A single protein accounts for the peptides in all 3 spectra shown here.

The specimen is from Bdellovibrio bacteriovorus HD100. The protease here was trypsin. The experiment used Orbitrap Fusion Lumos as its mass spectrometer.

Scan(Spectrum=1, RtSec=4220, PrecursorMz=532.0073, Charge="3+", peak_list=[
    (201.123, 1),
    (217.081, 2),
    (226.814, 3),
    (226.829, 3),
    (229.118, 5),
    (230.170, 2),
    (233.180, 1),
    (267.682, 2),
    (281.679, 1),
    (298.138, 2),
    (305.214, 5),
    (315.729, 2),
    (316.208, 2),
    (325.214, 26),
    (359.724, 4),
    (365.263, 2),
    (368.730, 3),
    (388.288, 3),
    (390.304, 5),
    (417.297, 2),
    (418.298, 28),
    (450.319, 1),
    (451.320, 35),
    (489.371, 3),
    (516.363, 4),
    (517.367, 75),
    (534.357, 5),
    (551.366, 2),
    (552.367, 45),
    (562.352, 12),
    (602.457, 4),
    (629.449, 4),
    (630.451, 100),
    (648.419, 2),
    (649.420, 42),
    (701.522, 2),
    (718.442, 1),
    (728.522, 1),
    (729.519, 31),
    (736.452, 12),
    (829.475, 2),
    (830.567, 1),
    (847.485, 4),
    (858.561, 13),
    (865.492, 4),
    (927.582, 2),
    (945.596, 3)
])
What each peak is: 451.320 y_1 +K(+304.21), 552.367 y_2 +T, 649.420 y_3 +P, 325.214 y_3²⁺, 736.452 y_4 +S, 368.730 y_4²⁺, 865.492 y_5 +E, 418.298 b_1 +(+304.21)-L, 517.367 b_2 +V, 630.451 b_3 +I, 729.519 b_4 +V, 858.561 b_5 +E, 945.596 b_6 +S, 534.357 y_2-H2O, 267.682 y_2-H2O²⁺, 316.208 y_3-H2O²⁺, 718.442 y_4-H2O, 359.724 y_4-H2O²⁺, 847.485 y_5-H2O, 927.582 b_6-H2O, 390.304 a_1, 489.371 a_2, 602.457 a_3, 701.522 a_4, 830.567 a_5, 201.123 internal VE-CO, 217.081 internal ES, 229.118 internal VE, 305.214 tag ion
Candidate: (+304.21)-LVIVESPTK(+304.21) 99%

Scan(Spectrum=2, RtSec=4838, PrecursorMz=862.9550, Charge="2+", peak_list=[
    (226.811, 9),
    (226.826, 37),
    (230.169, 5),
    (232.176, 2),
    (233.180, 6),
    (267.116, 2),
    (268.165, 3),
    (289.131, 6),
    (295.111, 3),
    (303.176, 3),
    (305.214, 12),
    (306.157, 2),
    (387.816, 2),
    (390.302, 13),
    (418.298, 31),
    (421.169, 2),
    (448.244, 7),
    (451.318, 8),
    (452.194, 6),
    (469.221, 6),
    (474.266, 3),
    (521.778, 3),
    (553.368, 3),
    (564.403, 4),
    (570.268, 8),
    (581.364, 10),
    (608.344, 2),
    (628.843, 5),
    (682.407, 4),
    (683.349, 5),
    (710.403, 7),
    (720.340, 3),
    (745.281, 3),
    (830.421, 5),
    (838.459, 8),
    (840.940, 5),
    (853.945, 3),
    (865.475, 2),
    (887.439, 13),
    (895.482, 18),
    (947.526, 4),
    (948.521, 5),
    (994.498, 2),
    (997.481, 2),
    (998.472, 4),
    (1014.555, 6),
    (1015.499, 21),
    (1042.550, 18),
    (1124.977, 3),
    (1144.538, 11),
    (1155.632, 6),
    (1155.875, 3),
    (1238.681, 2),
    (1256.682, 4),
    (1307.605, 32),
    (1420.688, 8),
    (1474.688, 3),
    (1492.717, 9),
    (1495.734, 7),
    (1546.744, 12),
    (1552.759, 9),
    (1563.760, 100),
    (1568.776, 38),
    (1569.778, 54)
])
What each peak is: 306.157 y_2 +MR, 469.221 y_3 +Y, 570.268 y_4 +T, 683.349 y_5 +I, 830.421 y_6 +F, 887.439 y_7 +G, 1015.499 y_8 +Q, 1144.538 y_9 +E, 1307.605 y_10 +Y, 418.298 b_1 +(+304.21)-L, 581.364 b_2 +Y, 710.403 b_3 +E, 838.459 b_4 +Q, 895.482 b_5 +G, 1042.550 b_6 +F, 1155.632 b_7 +I, 1256.682 b_8 +T, 289.131 y_2-NH3, 452.194 y_3-NH3, 997.481 y_8-H2O, 998.472 y_8-NH3, 1238.681 b_8-H2O, 390.302 a_1, 553.368 a_2, 682.407 a_3, 1014.555 a_6, 853.945 p-H2O²⁺, 421.169 internal YEQ, 305.214 tag ion
Candidate: (+304.21)-LYEQGFITYMR 99%

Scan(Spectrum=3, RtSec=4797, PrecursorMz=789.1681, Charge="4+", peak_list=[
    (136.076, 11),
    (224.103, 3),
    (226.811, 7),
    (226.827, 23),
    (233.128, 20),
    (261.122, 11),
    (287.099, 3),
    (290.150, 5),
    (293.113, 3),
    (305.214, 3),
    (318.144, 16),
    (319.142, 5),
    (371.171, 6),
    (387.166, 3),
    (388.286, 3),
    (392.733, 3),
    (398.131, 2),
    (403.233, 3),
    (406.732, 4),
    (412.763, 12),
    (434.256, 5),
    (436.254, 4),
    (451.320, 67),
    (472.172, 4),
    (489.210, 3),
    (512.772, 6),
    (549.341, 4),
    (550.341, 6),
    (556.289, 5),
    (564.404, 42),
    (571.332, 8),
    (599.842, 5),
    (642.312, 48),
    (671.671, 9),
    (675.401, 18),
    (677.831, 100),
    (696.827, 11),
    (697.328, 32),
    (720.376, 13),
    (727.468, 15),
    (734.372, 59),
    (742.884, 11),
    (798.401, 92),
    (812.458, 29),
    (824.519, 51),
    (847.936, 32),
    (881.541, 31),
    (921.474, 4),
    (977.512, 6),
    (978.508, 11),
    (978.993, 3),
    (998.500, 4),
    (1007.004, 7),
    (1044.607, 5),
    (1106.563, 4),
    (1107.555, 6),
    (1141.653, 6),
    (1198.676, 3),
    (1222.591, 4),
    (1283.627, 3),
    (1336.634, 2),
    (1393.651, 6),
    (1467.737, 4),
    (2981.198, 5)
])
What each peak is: 451.320 y_1 +K(+304.21), 564.404 y_2 +I, 727.468 y_3 +Y, 824.519 y_4 +P, 412.763 y_4²⁺, 881.541 y_5 +G, 1044.607 y_6 +Y, 1141.653 y_7 +P, 571.332 y_7²⁺, 1198.676 y_8 +G, 599.842 y_8²⁺, 434.256 b_1 +(+304.21)-E, 675.401 b_4 +LGA, 812.458 b_5 +H, 406.732 b_5²⁺, 512.772 b_7²⁺ +PD, 556.289 b_8²⁺ +S, 1283.627 b_10 +GD, 642.312 b_10²⁺, 677.831 b_11²⁺ +A, 1467.737 b_12 +I, 734.372 b_12²⁺, 798.401 b_13²⁺ +Q, 847.936 b_14²⁺ +V, 921.474 b_15²⁺ +F, 1007.004 b_17²⁺ +NG, 1336.634 b_11-H2O, 233.128 internal PY-CO, 261.122 internal PY, 318.144 internal GPY, 319.142 internal FNG, 136.076 Imm-Y, 305.214 tag ion
Candidate: (+304.21)-ELGAHPDSGDAIQVFNGPYGPYIK(+304.21) 99%

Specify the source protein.
DNA topoisomerase 1 (topA, Q6MP96).

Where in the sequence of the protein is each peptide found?
LVIVESPTK (13-21), LYEQGFITYMR (321-331), ELGAHPDSGDAIQVFNGPYGPYIK (796-819).

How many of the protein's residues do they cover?
They account for 44 of the protein's 909 residues (5%).